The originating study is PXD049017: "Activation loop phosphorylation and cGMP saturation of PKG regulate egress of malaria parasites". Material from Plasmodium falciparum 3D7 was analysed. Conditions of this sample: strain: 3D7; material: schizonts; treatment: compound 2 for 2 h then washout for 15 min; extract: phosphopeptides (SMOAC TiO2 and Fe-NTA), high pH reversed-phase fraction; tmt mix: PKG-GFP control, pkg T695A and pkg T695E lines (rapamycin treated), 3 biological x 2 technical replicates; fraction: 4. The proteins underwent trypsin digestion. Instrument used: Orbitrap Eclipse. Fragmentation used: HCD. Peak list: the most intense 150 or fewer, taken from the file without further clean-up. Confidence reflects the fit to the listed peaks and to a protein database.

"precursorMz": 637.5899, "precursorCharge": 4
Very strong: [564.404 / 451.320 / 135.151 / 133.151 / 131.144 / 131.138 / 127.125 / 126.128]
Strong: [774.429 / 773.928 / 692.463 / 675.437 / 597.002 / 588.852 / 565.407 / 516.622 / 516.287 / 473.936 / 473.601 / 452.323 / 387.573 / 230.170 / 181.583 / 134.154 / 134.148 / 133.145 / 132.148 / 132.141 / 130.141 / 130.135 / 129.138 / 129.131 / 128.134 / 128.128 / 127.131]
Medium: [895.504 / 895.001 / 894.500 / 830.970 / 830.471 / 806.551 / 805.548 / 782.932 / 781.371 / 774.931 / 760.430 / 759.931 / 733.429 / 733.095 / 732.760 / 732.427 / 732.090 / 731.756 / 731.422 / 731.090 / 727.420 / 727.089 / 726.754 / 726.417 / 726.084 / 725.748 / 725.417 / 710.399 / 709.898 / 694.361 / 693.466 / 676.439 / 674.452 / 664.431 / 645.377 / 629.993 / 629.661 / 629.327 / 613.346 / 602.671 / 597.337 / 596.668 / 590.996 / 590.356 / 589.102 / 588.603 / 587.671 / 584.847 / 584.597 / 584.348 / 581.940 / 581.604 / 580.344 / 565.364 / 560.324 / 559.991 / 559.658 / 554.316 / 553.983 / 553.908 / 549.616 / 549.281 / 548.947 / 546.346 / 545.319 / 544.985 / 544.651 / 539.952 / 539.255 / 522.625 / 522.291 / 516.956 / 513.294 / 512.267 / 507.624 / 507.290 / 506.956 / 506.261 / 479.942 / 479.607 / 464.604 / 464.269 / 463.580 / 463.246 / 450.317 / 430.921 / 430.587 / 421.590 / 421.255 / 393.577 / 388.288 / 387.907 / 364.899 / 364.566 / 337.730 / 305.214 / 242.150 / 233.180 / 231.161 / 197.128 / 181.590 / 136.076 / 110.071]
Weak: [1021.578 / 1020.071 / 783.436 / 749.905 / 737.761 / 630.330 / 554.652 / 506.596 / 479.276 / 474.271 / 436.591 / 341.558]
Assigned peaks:
| m/z | ion |
|---|---|
| 451.320 | y1+ +K(+304.21) |
| 564.404 | y2+ +I |
| 692.463 | y3+ +Q |
| 805.548 | y4+ +L |
| 231.161 | b1++ +(+304.21)-R |
| 590.356 | b2+ +E |
| 341.558 | b3+++ +K(+304.21) |
| 581.604 | b8+++ |
| 674.452 | y3-H2O+ |
| 675.437 | y3-NH3+ |
| 546.346 | b4-H3PO4++ |
| 694.361 | b6-H3PO4++ |
| 305.214 | tag ion |
| 126.128 | reporter |
| 127.125 | reporter |
| 127.131 | reporter |
| 128.128 | reporter |
| 128.134 | reporter |
| 129.131 | reporter |
| 129.138 | reporter |
| 130.135 | reporter |
| 130.141 | reporter |
| 131.138 | reporter |
| 131.144 | reporter |
| 132.141 | reporter |
| 132.148 | reporter |
| 133.145 | reporter |
| 133.151 | reporter |
| 134.148 | reporter |
| 134.154 | reporter |
| 135.151 | reporter |
| 452.323 | y1+ 13C |
| 565.407 | y2+ 13C |
| 581.940 | b8+++ 13C |
| 676.439 | y3-NH3+ 13C |
| 693.466 | y3+ 13C |
| 806.551 | y4+ 13C |
Candidate peptides:
1) (+304.21)-REK(+304.21)S(+79.97)S(+79.97)EEQLQIK(+304.21) (firm, 99%)
Chemical formula: C85[13C]21H184N22[15N]6O38P2 | Calculated mass: 2546.3328 Da | Precursor error: -0.9 ppm | Bonds covered: 7 of 11 | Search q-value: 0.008 | Protein: Uncharacterized protein (PF3D7_1228400, Q8I5D4) | Location: 174-185 | Species: Plasmodium falciparum | Order taken from the database: S4-Q8